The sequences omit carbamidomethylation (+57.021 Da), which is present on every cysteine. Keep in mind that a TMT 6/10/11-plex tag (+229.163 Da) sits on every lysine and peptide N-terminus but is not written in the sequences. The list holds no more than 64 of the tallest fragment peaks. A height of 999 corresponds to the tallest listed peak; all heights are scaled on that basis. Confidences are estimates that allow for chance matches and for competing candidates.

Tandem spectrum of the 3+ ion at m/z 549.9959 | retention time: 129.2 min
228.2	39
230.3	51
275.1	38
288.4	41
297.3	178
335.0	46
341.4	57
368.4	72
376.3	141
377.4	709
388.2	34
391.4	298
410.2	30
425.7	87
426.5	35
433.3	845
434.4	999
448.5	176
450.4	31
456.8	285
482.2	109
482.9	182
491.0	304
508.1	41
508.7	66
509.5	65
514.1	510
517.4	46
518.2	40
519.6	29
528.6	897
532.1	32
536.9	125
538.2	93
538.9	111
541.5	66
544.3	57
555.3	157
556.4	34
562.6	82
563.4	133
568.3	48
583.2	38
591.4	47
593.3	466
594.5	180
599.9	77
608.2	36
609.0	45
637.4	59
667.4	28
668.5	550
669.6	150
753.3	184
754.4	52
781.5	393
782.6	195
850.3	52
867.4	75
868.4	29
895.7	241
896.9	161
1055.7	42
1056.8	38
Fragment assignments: 376.3 -> y1, 433.3 -> y2, 593.3 -> y3, 297.3 -> y3^2, 753.3 -> y4, 377.4 -> y4^2, 867.4 -> y5, 434.4 -> y5^2, 491.0 -> y6^2, 555.3 -> b3, 668.5 -> b4, 781.5 -> b5, 391.4 -> b5^2, 895.7 -> b6, 448.5 -> b6^2, 1055.7 -> b7, 528.6 -> b7^2, 850.3 -> y5-17, 556.4 -> b3 M+1, 594.5 -> y3 M+1, 669.6 -> b4 M+1, 754.4 -> y4 M+1, 782.6 -> b5 M+1, 868.4 -> y5 M+1
First choice: LLVLLNCCGK
How sure: secure
PTMs: only the fixed ones
Theoretical neutral mass: 1646.9618 Da
Precursor error: +2.5 ppm
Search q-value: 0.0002
Residues the ladder does not order: L1-V3

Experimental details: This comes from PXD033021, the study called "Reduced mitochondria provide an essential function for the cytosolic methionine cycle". Source organism: Paratrimastix pyriformis. Sample conditions: material: cells; tmt channels: differential centrifugation subcellular fractions (LOPIT). Cleaved with trypsin. Instrument and fragmentation method: Orbitrap Fusion, CID. Expect fragment mass errors of up to 0.5 m/z.